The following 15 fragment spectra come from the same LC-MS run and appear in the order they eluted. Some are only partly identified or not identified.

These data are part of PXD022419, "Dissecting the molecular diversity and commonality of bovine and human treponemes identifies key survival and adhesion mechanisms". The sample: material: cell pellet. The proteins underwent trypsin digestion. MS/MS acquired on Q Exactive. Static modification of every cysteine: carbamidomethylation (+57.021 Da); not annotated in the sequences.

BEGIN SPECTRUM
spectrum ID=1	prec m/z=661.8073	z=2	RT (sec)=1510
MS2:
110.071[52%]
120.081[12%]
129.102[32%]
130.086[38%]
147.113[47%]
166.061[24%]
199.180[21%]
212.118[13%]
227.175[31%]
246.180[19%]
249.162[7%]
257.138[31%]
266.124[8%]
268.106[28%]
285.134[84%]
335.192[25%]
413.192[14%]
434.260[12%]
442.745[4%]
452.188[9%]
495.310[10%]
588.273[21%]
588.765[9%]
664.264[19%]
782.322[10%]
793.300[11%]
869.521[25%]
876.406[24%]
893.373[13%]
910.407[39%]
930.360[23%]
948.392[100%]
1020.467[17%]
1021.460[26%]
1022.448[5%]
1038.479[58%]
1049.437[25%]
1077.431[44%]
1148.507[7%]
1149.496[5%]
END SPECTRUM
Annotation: y1 at 147.113, y2 at 246.180, y9 at 1038.479, y10^2 at 588.273, b2 at 285.134, b3 at 413.192, b8 at 948.392, b9 at 1077.431, y1-18 at 129.102, y1-17 at 130.086, y9-18 at 1020.467, y9-17 at 1021.460, a2 at 257.138, a9 at 1049.437, internal-HQ at 266.124, immonium H at 110.071, immonium F at 120.081
Best candidate: FHQNVNADEVK with a sodium ion in place of a proton (+21.982 Da) (unlocalised)
Confidence: 0.90

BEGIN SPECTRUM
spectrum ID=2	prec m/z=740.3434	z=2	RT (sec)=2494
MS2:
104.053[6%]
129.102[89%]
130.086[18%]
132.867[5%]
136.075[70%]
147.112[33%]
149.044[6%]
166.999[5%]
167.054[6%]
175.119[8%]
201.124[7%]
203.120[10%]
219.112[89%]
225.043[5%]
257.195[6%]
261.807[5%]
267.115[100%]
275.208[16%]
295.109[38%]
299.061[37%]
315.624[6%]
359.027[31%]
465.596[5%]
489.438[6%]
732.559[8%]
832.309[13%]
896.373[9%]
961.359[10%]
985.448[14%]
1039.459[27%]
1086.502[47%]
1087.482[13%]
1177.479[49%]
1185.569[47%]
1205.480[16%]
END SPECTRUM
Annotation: y1 at 147.112, y2 at 275.208, y8 at 985.448, y9 at 1086.502, y10 at 1185.569, b2 at 295.109, b7 at 832.309, b8 at 961.359, b10 at 1205.480, y1-18 at 129.102, y1-17 at 130.086, y2-18 at 257.195, a2 at 267.115, a10 at 1177.479, internal-VT at 201.124, immonium M at 104.053, immonium Y at 136.075
Best candidate: YMVTAEDEMLKK, carrying a sodium ion in place of a proton (+21.982 Da) at an undetermined site
Confidence: 0.90

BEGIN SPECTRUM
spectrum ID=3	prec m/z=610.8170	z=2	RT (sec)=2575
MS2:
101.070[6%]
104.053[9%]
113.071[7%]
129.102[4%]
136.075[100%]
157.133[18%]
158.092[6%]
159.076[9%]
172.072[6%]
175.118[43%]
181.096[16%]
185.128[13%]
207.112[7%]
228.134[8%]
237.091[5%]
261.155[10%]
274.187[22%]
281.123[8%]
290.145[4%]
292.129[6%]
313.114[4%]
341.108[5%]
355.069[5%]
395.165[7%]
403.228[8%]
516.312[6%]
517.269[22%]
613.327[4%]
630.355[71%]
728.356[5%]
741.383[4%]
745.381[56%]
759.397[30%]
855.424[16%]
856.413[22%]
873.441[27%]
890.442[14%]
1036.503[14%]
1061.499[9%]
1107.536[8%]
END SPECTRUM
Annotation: y1 at 175.118, y2 at 274.187, y3 at 403.228, y4 at 516.312, y5 at 630.355, y6 at 745.381, y7 at 873.441, y8 at 1036.503, y9 at 1107.536, b2 at 185.128, y1-17 at 158.092, y5-17 at 613.327, y6-17 at 728.356, y7-18 at 855.424, y7-17 at 856.413, a2 at 157.133, internal-NL at 228.134, internal-YQ at 292.129, immonium Q at 101.070, immonium Y at 136.075
Best candidate: LAYQN[Deamidated]NLEVR
Confidence: 0.98

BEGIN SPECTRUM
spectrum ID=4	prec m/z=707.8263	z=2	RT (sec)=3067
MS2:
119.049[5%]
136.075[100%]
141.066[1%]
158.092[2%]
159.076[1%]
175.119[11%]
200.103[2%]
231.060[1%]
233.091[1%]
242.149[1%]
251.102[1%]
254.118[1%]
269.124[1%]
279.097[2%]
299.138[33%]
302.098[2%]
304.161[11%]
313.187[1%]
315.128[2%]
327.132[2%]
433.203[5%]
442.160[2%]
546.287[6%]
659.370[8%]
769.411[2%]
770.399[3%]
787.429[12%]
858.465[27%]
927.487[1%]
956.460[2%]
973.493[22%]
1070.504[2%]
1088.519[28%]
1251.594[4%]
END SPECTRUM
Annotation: y1 at 175.119, y2 at 304.161, y3 at 433.203, y4 at 546.287, y5 at 659.370, y6 at 787.429, y7 at 858.465, y8 at 973.493, y9 at 1088.519, b2 at 327.132, b3 at 442.160, y1-17 at 158.092, y6-18 at 769.411, y6-17 at 770.399, y8-17 at 956.460, y9-18 at 1070.504, a2 at 299.138, internal-AQ at 200.103, internal-DN[Deamidated] at 231.060, internal-QL at 242.149, internal-YD-28 at 251.102, internal-YD at 279.097, internal-DN[Deamidated]A at 302.098, internal-AQL at 313.187, internal-N[Deamidated]AQ at 315.128, immonium Y at 136.075
Best candidate: YYDN[Deamidated]AQLLEER
Confidence: 0.99

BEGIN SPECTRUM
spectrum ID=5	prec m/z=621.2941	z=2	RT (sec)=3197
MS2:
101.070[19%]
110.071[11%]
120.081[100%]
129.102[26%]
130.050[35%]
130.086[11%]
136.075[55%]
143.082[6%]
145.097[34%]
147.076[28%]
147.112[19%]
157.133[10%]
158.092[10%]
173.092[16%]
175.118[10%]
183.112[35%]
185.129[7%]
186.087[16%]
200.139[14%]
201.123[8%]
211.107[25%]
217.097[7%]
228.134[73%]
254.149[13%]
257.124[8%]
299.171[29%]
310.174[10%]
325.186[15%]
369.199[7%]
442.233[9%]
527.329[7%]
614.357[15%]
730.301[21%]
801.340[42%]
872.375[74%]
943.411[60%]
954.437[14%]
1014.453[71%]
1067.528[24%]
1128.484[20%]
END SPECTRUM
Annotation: y1 at 147.076, y6 at 730.301, y7 at 801.340, y8 at 872.375, y9 at 943.411, y10 at 1014.453, y11 at 1128.484, b2 at 228.134, b3 at 299.171, y1-17 at 130.050, b2-17 at 211.107, a2 at 200.139, internal-AA at 143.082, internal-AT-28 at 145.097, internal-NA-28 at 158.092, internal-AT at 173.092, internal-SI-18 at 183.112, internal-NA at 186.087, internal-SI at 201.123, internal-NAA at 257.124, immonium Q at 101.070
Best candidate: LNAAAATMESIQ and a sodium ion in place of a proton (+21.982 Da), position not fixed by the fragments
Confidence: 0.90

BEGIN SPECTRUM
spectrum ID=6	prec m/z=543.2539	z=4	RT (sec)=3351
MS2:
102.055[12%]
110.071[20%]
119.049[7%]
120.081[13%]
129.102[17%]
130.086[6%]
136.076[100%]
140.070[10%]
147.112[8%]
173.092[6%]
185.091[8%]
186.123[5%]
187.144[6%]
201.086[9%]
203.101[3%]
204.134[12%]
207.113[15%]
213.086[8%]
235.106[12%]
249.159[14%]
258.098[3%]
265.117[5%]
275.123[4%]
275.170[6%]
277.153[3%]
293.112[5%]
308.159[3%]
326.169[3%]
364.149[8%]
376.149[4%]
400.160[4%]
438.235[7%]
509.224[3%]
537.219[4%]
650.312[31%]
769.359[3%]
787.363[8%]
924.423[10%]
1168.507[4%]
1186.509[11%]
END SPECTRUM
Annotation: y1 at 147.112, y2 at 204.134, y3 at 275.170, y4 at 438.235, y6 at 650.312, y7 at 787.363, y8 at 924.423, y10 at 1186.509, y1-18 at 129.102, y1-17 at 130.086, y2-18 at 186.123, y7-18 at 769.359, y10-18 at 1168.507, b2-18 at 213.086, b3-18 at 326.169, a1 at 102.055, a2 at 203.101, internal-AE-28 at 173.092, internal-AE at 201.086, internal-YA-28 at 207.113, internal-YA at 235.106, internal-IY-28 at 249.159, internal-EY-28 at 265.117, internal-HH at 275.123, internal-IY at 277.153, internal-EY at 293.112, internal-YAE at 364.149, internal-PDY at 376.149, internal-FN[Deamidated]H at 400.160, internal-FN[Deamidated]HH at 537.219, immonium H at 110.071, immonium F at 120.081, immonium Y at 136.076
Best candidate: ETIYAEYIFN[Deamidated]HHPDYAGK at M+1
Confidence: 0.90

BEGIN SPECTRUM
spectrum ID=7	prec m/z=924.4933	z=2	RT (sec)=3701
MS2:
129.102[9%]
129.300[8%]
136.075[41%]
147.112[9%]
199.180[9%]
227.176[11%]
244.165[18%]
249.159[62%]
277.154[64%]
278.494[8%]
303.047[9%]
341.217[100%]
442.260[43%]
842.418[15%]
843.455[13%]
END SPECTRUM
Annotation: y1 at 147.112, y2 at 244.165, y3 at 341.217, y8 at 842.418, b2 at 277.154, y1-18 at 129.102, a2 at 249.159, internal-IL-28 at 199.180, internal-IL at 227.176, immonium Y at 136.075
Best candidate: LYILSGTGSISVDAEPPK at M+1
Confidence: 0.90

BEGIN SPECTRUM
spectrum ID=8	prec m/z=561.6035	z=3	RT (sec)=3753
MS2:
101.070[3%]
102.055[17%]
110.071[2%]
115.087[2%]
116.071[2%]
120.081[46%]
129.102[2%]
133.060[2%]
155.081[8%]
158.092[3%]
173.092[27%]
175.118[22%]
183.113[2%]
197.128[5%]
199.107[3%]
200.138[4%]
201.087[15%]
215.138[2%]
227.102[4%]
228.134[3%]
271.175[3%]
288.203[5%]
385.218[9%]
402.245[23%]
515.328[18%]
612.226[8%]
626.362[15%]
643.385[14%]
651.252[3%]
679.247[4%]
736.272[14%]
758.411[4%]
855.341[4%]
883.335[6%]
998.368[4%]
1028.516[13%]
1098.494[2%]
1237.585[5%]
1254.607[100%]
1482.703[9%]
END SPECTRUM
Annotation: y1 at 175.118, y2 at 288.203, y3 at 402.245, y4 at 515.328, y5 at 643.385, y8 at 1028.516, y10 at 1254.607, y12 at 1482.703, b2 at 201.087, y1-17 at 158.092, y2-17 at 271.175, y3-17 at 385.218, y5-17 at 626.362, y10-17 at 1237.585, a2 at 173.092, internal-PE-28 at 199.107, internal-LN-28 at 200.138, internal-PE at 227.102, internal-LN at 228.134, internal-PETFD[Cation:Na] at 612.226, immonium Q at 101.070, immonium E at 102.055, immonium F at 120.081
Best candidate: AEIDPETFDQLNIR with a sodium ion in place of a proton (+21.982 Da) (unlocalised)
Confidence: 0.90

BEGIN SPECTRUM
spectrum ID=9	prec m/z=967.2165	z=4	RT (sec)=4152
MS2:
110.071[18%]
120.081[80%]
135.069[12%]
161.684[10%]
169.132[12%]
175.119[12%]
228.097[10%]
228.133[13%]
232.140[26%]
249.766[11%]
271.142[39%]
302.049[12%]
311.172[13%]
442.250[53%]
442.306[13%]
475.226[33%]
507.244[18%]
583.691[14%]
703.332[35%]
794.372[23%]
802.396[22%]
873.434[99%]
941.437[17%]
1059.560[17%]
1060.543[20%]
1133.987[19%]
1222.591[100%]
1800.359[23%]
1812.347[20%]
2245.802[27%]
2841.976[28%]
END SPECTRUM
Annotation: y1 at 175.119, y2 at 232.140, y4 at 475.226, y6 at 703.332, y7 at 802.396, y8 at 873.434, y10 at 1059.560, y11 at 1222.591, b8 at 794.372, b9 at 941.437, immonium H at 110.071, immonium F at 120.081
Best candidate: GVHSANDIFASGTAVSGNSFPVNENGIYSVAVLDNEGR at M+1
Confidence: 0.85

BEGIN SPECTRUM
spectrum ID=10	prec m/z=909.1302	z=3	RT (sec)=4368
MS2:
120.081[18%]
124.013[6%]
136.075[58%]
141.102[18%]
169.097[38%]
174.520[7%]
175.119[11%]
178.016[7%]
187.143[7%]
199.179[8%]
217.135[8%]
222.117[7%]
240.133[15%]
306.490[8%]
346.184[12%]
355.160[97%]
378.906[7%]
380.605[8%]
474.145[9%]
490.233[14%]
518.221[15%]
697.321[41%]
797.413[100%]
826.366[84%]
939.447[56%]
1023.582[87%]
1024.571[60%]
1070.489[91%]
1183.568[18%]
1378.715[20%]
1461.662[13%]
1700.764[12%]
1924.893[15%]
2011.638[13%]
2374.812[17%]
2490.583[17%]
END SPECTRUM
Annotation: y1 at 175.119, y3 at 346.184, y6 at 697.321, y7 at 826.366, y8 at 939.447, y9 at 1070.489, y10 at 1183.568, y12 at 1461.662, b7 at 797.413, b9 at 1023.582, internal-PA-28 at 141.102, internal-PA at 169.097, internal-PAA at 240.133, internal-PAAD at 355.160, internal-PAADY at 518.221, immonium Y at 136.075
Best candidate: SIIRDPDIIPAADYIMIESTYGNR at M+2
Confidence: 0.90

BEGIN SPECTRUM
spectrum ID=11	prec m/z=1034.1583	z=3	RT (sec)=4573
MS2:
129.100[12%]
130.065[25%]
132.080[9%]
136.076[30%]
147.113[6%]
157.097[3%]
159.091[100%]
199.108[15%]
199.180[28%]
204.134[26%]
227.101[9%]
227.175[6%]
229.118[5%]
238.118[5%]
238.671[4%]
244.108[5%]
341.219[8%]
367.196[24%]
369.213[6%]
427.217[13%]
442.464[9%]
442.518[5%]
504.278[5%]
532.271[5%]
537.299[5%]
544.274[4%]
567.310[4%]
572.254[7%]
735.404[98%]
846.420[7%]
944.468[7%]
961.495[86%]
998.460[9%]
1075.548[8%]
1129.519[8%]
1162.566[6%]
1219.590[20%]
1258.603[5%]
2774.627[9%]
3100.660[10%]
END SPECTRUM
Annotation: y1 at 147.113, y2 at 204.134, y3 at 367.196, y5 at 537.299, y7 at 735.404, y9 at 961.495, y10 at 1075.548, y11 at 1162.566, y12 at 1219.590, b2 at 227.175, b5 at 572.254, b9 at 998.460, y1-18 at 129.100, y8-18 at 846.420, y9-17 at 944.468, a2 at 199.180, internal-GV at 157.097, internal-PT at 199.108, internal-PE at 227.101, internal-LD at 229.118, internal-WG at 244.108, internal-PTGL at 369.213, internal-PTVE at 427.217, internal-PTGLY at 532.271, immonium Y at 136.076, immonium W at 159.091
Best candidate: LLDDDPTVEM[Oxidation]YSAAWGVGSNPEPTGLYGK at M+2
Confidence: 0.85

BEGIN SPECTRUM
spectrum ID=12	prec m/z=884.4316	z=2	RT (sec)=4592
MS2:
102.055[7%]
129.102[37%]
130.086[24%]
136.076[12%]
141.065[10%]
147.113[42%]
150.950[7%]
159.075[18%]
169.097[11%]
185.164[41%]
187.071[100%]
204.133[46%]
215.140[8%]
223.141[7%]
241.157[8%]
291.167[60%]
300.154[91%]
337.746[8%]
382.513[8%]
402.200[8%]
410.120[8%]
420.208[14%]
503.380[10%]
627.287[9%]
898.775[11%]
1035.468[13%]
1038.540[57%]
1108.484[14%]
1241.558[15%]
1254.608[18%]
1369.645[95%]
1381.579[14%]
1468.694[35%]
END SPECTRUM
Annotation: y1 at 147.113, y2 at 204.133, y3 at 291.167, y4 at 420.208, y10 at 1038.540, y12 at 1254.608, y13 at 1369.645, y14 at 1468.694, b2 at 187.071, b3 at 300.154, y1-18 at 129.102, y1-17 at 130.086, y4-18 at 402.200, a2 at 159.075, immonium E at 102.055
Best candidate: GELVDTDALVEALESGK, carrying a sodium ion in place of a proton (+21.982 Da) at an undetermined site
Confidence: 0.90

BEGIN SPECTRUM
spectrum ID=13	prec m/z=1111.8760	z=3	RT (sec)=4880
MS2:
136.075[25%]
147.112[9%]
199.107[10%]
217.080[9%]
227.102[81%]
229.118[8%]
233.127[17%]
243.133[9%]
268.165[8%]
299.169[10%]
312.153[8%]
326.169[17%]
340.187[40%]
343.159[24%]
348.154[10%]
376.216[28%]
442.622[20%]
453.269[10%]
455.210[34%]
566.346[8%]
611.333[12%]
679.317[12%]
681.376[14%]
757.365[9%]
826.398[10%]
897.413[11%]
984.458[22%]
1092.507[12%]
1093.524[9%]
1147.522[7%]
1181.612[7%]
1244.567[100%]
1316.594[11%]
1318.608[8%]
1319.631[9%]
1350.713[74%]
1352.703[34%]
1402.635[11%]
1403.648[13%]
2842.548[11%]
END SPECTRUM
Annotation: y1 at 147.112, y4 at 376.216, y7 at 679.317, y8 at 826.398, y9 at 897.413, y10 at 984.458, y11 at 1147.522, y12 at 1244.567, y14 at 1402.635, b6 at 611.333, internal-PEV at 326.169, internal-IPE at 340.187, internal-PYS at 348.154, internal-IPEI at 453.269, internal-PEVE at 455.210, internal-PEIIL at 566.346, internal-PEIILD at 681.376, immonium Y at 136.075, y14 M+1 at 1403.648
Best candidate: SAIPEIILDTM[Oxidation]YPEVEISAPYSAFSTDSAAK at M+1
Confidence: 0.90

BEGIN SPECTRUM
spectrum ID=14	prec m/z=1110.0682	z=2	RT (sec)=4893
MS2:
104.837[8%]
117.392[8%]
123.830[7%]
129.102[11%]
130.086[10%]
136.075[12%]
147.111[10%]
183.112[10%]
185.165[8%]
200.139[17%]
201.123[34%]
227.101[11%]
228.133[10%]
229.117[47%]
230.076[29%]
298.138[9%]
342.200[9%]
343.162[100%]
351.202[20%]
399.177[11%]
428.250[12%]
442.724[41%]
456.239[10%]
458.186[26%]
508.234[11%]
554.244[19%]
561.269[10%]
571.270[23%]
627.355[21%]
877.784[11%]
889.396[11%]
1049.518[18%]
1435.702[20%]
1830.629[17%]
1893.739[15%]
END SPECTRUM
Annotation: y1 at 147.111, y3 at 351.202, y5 at 627.355, y9 at 1049.518, y13 at 1435.702, b2 at 229.117, b3 at 343.162, b4 at 456.239, b5 at 571.270, y1-18 at 129.102, y1-17 at 130.086, b5-17 at 554.244, a2 at 201.123, a4 at 428.250, internal-NI-28 at 200.139, internal-NI at 228.133, internal-DN at 230.076, internal-IDI at 342.200, internal-DNID at 458.186, immonium Y at 136.075
Best candidate: IDNIDIVGSIEGTYTYIGFK at M+1
Confidence: 0.90

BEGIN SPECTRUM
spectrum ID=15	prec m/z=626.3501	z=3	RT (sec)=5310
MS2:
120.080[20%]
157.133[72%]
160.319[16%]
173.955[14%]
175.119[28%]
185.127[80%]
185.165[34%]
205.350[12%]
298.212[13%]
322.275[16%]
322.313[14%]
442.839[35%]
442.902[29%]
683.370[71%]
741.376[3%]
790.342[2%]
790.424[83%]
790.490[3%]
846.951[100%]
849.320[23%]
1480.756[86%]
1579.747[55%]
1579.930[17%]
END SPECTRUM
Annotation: y1 at 175.119, y12^2 at 683.370, y13 at 1480.756, y14^2 at 790.424, y15^2 at 846.951, b2 at 185.127, b3 at 298.212, a2 at 157.133
Best candidate: LALVDVLDLAQTEVLSR, carrying a sodium ion in place of a proton (+21.982 Da) at an undetermined site
Confidence: 0.35